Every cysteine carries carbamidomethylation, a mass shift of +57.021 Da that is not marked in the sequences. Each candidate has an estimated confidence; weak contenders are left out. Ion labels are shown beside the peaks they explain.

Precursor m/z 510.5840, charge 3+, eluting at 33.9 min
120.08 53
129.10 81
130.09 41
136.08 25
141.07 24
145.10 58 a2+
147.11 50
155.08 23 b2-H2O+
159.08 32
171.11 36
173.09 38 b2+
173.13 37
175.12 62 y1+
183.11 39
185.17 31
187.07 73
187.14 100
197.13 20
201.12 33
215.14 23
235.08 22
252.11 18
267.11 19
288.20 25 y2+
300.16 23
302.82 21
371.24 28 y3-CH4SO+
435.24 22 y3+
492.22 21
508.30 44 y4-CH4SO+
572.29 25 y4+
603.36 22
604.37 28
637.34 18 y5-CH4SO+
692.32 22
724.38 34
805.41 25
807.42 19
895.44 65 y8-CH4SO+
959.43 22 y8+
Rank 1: ATIGEVGNSEHM[Oxidation]LR
Conf.: 90%
PTMs: oxidation on M12 | Formula: C62H104N20O23S | Theoretical neutral mass: 1528.7304 Da | Error: -0.1 ppm | Backbone bonds with an ion: 6 of 13 | Protein: Large ribosomal subunit protein uL2 (rplB, B4F1I7) | Protein positions: 190-203 | Taxon: Proteus mirabilis | Precursor neutral mass: 1528.730 Da | Order not fixed by the main ion series: A1-T2, I3-V6, G7-E10

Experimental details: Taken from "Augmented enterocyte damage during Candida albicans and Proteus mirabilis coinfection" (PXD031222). The study's record names Candida albicans and Proteus mirabilis HI4320. Recorded for this sample: strain: HI4320; medium: KBM cell culture medium; treatment: none (unconditioned medium); time: 5 h. Proteins were subjected to digestion with trypsin. Instrument | Q Exactive HF.